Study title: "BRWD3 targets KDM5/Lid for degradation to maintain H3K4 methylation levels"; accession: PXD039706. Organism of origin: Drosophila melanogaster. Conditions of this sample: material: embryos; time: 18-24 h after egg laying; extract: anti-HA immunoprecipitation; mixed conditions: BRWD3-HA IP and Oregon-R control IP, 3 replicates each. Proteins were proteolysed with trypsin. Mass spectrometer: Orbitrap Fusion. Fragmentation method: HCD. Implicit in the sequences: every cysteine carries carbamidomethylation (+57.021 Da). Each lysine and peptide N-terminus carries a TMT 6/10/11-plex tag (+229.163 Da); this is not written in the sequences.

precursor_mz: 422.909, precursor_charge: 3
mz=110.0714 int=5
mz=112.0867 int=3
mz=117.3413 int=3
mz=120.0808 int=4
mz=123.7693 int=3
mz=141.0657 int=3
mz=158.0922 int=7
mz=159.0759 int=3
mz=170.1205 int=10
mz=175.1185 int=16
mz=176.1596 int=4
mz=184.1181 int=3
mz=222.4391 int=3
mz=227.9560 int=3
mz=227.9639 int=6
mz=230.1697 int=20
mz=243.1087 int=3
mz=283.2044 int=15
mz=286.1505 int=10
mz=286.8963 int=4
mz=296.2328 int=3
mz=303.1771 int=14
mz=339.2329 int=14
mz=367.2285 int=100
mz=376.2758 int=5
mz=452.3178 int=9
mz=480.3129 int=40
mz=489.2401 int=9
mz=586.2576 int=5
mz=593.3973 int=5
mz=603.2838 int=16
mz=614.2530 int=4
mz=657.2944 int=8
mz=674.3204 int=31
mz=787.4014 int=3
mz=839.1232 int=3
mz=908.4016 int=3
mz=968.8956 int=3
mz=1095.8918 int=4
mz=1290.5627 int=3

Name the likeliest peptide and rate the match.
1. HIIANGEQR (confident, 99%)

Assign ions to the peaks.
mz,ion
175.12,y1
303.18,y2
489.24,y4
603.28,y5
674.32,y6
787.40,y7
367.23,b1
184.12,b1++
480.31,b2
593.40,b3
158.09,y1-NH3
286.15,y2-NH3
586.26,y5-NH3
657.29,y6-NH3
339.23,a1
452.32,a2
243.11,int ANG
110.07,H immonium
112.09,R-NH3 immonium
230.17,intact tag